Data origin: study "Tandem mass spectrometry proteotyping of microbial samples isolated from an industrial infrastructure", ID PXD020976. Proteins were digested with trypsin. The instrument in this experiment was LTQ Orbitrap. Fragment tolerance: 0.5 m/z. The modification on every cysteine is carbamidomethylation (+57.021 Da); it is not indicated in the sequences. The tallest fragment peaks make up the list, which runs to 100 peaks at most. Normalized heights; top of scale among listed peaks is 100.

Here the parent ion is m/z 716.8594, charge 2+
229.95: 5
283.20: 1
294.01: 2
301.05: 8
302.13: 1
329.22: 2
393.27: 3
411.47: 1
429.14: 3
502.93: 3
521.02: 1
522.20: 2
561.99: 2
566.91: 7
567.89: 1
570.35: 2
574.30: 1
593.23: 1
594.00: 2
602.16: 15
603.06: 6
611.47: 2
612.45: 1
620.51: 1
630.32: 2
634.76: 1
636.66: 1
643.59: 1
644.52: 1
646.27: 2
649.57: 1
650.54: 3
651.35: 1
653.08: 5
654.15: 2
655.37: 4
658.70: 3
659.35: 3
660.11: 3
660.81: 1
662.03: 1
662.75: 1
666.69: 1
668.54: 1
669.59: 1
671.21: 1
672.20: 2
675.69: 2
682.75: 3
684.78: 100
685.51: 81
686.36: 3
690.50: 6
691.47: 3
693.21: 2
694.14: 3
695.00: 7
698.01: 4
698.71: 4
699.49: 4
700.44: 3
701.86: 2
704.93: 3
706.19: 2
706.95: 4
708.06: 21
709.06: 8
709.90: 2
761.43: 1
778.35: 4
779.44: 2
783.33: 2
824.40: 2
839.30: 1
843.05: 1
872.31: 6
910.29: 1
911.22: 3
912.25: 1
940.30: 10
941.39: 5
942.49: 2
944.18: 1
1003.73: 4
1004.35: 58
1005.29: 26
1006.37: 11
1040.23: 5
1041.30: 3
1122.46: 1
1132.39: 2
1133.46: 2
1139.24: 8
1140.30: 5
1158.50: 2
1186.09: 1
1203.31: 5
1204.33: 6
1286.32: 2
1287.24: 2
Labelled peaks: 229.95: b2, 294.01: y2, 301.05: b3, 429.14: b4, 602.16: y11^2+, 778.35: y7, 779.44: y7 isotope, 783.33: b7, 911.22: b9, 912.25: b9 isotope, 1004.35: y9, 1005.29: y9 isotope, 1040.23: b10, 1041.30: b10 isotope, 1132.39: y10, 1139.24: b11, 1140.30: b11 isotope, 1203.31: y11
Sequence: TQAKPEQGAEVM[+15.9949]K
Estimated probability: 99%
Modified residues: oxidation on M12; Molecular formula: C59H101N17O22S; Share of listed intensity explained: 28%; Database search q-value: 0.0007; Precursor neutral mass: 1431.704 Da; Stretches of unproven order: T1-Q2, P5-E6, G8-A9, M12-K13